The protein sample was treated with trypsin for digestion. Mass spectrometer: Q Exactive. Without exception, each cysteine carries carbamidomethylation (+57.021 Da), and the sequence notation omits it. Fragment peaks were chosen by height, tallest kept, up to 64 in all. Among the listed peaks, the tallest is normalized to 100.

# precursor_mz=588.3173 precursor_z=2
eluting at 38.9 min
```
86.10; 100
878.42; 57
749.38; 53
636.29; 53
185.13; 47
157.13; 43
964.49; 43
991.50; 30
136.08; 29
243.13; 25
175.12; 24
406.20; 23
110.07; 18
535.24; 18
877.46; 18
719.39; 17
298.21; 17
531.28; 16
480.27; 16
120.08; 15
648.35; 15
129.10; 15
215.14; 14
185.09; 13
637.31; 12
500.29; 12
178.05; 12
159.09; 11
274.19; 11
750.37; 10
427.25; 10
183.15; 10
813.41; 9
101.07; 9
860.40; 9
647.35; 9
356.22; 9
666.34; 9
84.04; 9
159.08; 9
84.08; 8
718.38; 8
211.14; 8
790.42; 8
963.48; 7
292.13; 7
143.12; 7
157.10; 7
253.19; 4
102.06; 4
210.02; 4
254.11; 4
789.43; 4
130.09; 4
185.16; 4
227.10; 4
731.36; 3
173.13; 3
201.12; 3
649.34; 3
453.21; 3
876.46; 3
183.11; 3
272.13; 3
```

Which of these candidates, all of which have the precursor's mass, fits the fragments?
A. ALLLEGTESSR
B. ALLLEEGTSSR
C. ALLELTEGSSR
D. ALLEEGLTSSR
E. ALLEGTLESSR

(C)
b and y ions matched: 6 for A, 6 for B, 10 for C, 7 for D and 7 for E.

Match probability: 99%
Peak assignments: 86.10 is Imm-L/I; 878.42 is y8+; 749.38 is y7+; 636.29 is y6+; 185.13 is b2+; 157.13 is a2+; 991.50 is y9+; 243.13 is internal LE; 175.12 is y1+; 406.20 is y4+; 535.24 is y5+; 298.21 is b3+; 215.14 is internal LT; 427.25 is b4+; 356.22 is internal LLE; 84.04 is Imm-E-H2O; 102.06 is Imm-E; 731.36 is y7-H2O+
Probable co-eluting peptide: LPSSAAFPEVR/2 at m/z 587.32, with 211.14 is b2+; 274.19 is y2+; 500.29 is y4+; 647.35 is y5+; 876.46 is y8+; 963.48 is y9+